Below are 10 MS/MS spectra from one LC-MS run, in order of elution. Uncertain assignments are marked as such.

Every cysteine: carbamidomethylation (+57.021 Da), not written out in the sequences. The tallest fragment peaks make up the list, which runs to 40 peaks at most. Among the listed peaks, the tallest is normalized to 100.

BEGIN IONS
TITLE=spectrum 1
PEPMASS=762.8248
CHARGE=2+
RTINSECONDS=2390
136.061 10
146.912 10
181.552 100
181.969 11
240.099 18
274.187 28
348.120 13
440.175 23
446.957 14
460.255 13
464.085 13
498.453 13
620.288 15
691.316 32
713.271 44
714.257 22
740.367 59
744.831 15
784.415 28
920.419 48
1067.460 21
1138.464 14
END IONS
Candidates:
1) EQEAM[+15.9949]GTAACADVR	90%
Species: Mus musculus | Measured neutral mass: 1523.635 Da
Matched peaks:
920.419  y9
691.316  y6
274.187  y2
440.175  b4-H2O
1067.460  y10
240.099  b2-H2O
620.288  y5
460.255  y4
348.120  int. EAM[+15.9949]

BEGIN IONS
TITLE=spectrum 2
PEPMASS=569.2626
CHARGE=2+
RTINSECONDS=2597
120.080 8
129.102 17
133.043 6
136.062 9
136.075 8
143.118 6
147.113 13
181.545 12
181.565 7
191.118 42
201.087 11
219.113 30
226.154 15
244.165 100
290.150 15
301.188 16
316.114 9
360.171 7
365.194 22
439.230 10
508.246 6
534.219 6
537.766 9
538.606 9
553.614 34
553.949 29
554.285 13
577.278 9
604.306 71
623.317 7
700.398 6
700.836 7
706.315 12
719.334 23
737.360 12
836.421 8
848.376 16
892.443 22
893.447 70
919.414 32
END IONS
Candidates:
1) AFAEDPGSSTR	90%
Species: Mus musculus | Measured neutral mass: 1136.511 Da
Matched peaks:
604.306  y6
191.118  a2
919.414  y9
219.113  b2
719.334  y7
848.376  y8
290.150  b3
316.114  int. AED
120.080  immonium F
360.171  y7++
534.219  b5

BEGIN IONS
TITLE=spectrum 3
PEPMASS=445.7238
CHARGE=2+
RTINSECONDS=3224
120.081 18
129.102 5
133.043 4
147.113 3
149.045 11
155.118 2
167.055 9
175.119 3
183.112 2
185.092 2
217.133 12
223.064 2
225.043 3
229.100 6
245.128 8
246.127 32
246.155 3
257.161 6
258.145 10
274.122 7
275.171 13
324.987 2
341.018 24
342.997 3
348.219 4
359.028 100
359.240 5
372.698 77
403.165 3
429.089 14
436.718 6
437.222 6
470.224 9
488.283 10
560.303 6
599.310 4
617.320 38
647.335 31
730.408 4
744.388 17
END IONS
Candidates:
1) CLEELAR	99%
Species: Mus musculus | Measured neutral mass: 889.433 Da
Matched peaks:
617.320  y5
246.127  a2
488.283  y4
274.122  b2
437.222  precursor-H2O++ 13C
436.718  precursor-H2O++
359.240  y3
599.310  y5-H2O
730.408  y6
133.043  a1
175.119  y1
246.155  y2
403.165  b3

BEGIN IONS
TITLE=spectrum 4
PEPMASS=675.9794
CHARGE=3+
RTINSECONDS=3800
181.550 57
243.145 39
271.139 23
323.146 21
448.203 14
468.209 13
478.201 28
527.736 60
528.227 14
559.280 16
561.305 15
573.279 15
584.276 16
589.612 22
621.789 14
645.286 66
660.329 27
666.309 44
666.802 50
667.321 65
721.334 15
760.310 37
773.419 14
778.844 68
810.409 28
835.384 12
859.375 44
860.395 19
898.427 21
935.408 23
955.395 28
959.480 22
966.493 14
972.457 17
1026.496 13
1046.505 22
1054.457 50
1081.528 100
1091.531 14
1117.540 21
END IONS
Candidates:
1) M[+15.9949]AGVDHQAEVIVDPEDER	90%
Species: Mus musculus | Measured neutral mass: 2024.916 Da
Matched peaks:
645.286  y5
527.736  b10++
1054.457  b10
859.375  y7
760.310  y6
955.395  b9
478.201  b9++
323.146  y5++
972.457  y8
584.276  b11++

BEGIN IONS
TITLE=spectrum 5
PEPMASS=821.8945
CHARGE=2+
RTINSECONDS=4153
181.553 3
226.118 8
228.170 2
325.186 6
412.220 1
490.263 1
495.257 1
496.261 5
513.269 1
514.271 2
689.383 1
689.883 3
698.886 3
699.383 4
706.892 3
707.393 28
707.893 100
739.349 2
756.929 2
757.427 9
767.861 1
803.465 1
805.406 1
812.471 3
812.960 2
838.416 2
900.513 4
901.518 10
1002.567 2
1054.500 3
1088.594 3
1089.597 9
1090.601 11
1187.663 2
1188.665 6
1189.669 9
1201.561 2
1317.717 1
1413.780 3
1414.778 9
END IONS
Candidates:
1) GALEAFSEVQDPHSR	90%
Species: Mus musculus | Measured neutral mass: 1641.774 Da
Matched peaks:
496.261  y4
1054.500  y9
1201.561  y10
838.416  y7
739.349  y6
Probable second peptide in the scan: KVPQVSTPTLVEVSR, 2+, precursor 820.47. Ions: b2 228.170, y4 490.263, y7 803.465, y8 900.513, y10 1088.594, y11 1187.663

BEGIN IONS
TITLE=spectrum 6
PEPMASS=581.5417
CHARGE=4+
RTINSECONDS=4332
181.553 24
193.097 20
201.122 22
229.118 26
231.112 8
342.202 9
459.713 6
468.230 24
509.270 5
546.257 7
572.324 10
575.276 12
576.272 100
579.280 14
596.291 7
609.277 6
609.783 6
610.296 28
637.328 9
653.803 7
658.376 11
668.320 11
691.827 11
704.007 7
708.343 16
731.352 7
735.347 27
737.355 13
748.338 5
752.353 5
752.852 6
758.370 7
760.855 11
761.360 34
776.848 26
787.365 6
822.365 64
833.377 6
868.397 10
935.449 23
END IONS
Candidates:
1) LTDKTVIGCSGFHGDCLTLTK	90%
Species: Mus musculus | Measured neutral mass: 2322.138 Da
Matched peaks:
776.848  y14++
737.355  b14++
668.320  y12++
658.376  b6
596.291  y10++
833.377  y15++
748.338  y13++
Probable second peptide in the scan: DLINEAM[+15.9949]DVK, 2+, precursor 582.28. Ions: b2 229.118, b3 342.202, y5 579.280, y7 822.365, y8 935.449

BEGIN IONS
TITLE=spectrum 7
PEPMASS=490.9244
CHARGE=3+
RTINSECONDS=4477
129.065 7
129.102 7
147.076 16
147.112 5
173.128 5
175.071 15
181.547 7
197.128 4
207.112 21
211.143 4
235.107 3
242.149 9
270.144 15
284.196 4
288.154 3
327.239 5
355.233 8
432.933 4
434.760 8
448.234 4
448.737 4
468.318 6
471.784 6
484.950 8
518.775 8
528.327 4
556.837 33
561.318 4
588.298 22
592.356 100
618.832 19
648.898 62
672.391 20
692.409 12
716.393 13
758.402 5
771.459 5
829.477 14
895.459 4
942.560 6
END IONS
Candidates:
1) SFDLIHSPQGELK	90%
Species: Mus musculus | Measured neutral mass: 1469.751 Da
Matched peaks:
207.112  a2
618.832  y11++
129.102  y1-H2O
147.112  y1
758.402  y7
448.737  y8++ 13C
448.234  y8++
561.318  y10++
895.459  y8
235.107  b2
Probable second peptide in the scan: SSIAGLLLKPTNEK, 3+, precursor 490.96. Ions: b2 175.071, b3 288.154, y5 588.298, y6 716.393, y7 829.477, y8 942.560

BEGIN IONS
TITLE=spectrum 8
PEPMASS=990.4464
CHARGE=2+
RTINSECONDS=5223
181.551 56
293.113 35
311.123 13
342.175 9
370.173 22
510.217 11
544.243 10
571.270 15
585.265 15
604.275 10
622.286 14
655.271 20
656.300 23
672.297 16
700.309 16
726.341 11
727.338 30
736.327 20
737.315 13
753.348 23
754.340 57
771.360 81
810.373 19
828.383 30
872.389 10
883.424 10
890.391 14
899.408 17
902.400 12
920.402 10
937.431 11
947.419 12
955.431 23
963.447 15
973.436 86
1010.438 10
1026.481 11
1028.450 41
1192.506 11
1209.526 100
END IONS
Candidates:
1) GVDSANQVPSASLDEAGAEY	90%
Species: Mus musculus | Measured neutral mass: 1978.878 Da
Matched peaks:
1209.526  y12
771.360  b8
754.340  b8-NH3
293.113  y2-H2O
753.348  b8-H2O
655.271  b7-NH3
672.297  b7
571.270  int. PSASLD
311.123  y2
1026.481  b11
937.431  b10-H2O
510.217  y5
342.175  int. NQV

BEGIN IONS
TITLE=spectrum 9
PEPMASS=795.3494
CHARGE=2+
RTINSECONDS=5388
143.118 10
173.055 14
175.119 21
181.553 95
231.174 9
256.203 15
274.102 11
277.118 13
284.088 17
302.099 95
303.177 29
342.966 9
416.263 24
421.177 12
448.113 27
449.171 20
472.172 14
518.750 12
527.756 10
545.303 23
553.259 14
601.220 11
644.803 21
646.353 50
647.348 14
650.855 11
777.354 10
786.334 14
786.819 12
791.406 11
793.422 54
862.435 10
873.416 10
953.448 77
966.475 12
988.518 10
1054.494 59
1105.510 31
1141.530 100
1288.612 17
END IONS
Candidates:
1) DGEFSTCFTELQR	99%
Measured neutral mass: 1588.684 Da
Matched peaks:
1141.530  y9
302.099  b3
953.448  y7
1054.494  y8
793.422  y6
646.353  y5
303.177  y2
416.263  y3
545.303  y4
175.119  y1
644.803  y10++
449.171  b4
1288.612  y10
284.088  b3-H2O
786.334  precursor-H2O++
173.055  b2
277.118  int. EF
518.750  y8-H2O++
274.102  a3
527.756  y8++

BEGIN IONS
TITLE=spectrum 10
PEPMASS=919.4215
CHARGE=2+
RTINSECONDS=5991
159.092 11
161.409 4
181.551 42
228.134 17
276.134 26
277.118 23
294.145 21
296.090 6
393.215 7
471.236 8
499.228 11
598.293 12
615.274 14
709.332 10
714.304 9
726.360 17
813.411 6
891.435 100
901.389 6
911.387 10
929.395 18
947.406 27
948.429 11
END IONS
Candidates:
1) STGSPSSQSQPGTGWVQF	60%
2) anything else	40%
Measured neutral mass: 1836.828 Da
Matched peaks:
891.435  y8
947.406  b10
276.134  y2-H2O
277.118  y2-NH3
294.145  y2
929.395  b10-H2O
228.134  int. VQ
615.274  int. PSSQSQ
499.228  int. PGTGW
159.092  immonium W
714.304  b8-H2O
471.236  int. GWVQ
393.215  y3

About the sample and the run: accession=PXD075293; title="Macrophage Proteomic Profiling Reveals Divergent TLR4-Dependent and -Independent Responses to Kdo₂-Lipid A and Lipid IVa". Source species: Mus musculus. Recorded for this sample: strain: immortalized bone-marrow-derived macrophages (iBMDM); material: cells; genotype: wild type; treatment: Pam3CSK4 priming then transfected Kdo2-lipid A (double stimulation); time: 6 h priming then 24 h transfection. The sample was digested using trypsin. Recorded with HCD fragmentation (instrument: LTQ Orbitrap Elite).